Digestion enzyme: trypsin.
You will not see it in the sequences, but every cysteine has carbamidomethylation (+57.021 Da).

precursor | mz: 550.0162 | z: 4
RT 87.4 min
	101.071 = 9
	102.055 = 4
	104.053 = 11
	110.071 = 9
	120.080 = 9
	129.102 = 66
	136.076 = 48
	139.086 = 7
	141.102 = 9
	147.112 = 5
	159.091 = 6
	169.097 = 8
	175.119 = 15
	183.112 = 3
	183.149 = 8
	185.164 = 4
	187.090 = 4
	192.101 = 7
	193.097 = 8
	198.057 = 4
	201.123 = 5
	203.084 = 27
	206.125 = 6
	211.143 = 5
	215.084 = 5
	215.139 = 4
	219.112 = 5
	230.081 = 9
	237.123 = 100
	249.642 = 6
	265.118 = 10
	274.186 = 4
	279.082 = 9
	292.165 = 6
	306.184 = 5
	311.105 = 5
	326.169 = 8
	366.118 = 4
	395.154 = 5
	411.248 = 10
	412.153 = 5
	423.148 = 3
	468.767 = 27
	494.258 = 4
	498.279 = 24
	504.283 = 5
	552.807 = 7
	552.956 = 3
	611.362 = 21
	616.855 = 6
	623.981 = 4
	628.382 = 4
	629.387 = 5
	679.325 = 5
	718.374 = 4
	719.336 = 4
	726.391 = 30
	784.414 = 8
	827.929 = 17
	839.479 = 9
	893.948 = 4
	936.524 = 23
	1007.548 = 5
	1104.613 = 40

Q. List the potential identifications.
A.
1) TYM(+15.99)MSN(+0.98)GYKPAPLDLSHVR, probability 90%
2) TYMM(+15.99)SN(+0.98)GYKPAPLDLSHVR, probability 5%
The peaks do not settle the modification site.

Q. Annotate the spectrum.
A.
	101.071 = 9 none
	102.055 = 4 none
	104.053 = 11 imm M
	110.071 = 9 imm H
	120.080 = 9 none
	129.102 = 66 none
	136.076 = 48 imm Y
	139.086 = 7 none
	141.102 = 9 internal PA-28
	147.112 = 5 none
	159.091 = 6 none
	169.097 = 8 internal PA
	175.119 = 15 y1
	183.112 = 3 internal LS-18
	183.149 = 8 internal PL-28
	185.164 = 4 none
	187.090 = 4 none
	192.101 = 7 none
	193.097 = 8 none
	198.057 = 4 none
	201.123 = 5 internal LS
	203.084 = 27 none
	206.125 = 6 y3^2+
	211.143 = 5 internal PL
	215.084 = 5 none
	215.139 = 4 none
	219.112 = 5 none
	230.081 = 9 none
	237.123 = 100 a2
	249.642 = 6 y4^2+
	265.118 = 10 b2
	274.186 = 4 y2
	279.082 = 9 internal M(+15.99)M
	292.165 = 6 internal YK
	306.184 = 5 y5^2+
	311.105 = 5 internal YM(+15.99)
	326.169 = 8 internal PLD
	366.118 = 4 none
	395.154 = 5 none
	411.248 = 10 y3
	412.153 = 5 b3
	423.148 = 3 internal SN(+0.98)GY
	468.767 = 27 y8^2+
	494.258 = 4 internal PAPLD
	498.279 = 24 y4
	504.283 = 5 y9^2+
	552.807 = 7 y10^2+
	552.956 = 3 none
	611.362 = 21 y5
	616.855 = 6 y11^2+
	623.981 = 4 none
	628.382 = 4 none
	629.387 = 5 none
	679.325 = 5 none
	718.374 = 4 none
	719.336 = 4 none
	726.391 = 30 y6
	784.414 = 8 y14^2+
	827.929 = 17 y15^2+
	839.479 = 9 y7
	893.948 = 4 none
	936.524 = 23 y8
	1007.548 = 5 y9
	1104.613 = 40 y10

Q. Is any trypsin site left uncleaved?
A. Missed cleavages: none.

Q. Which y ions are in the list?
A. y1, y2, y3, y4, y5, y6, y7, y8, y9, y10, y11, y14 and y15.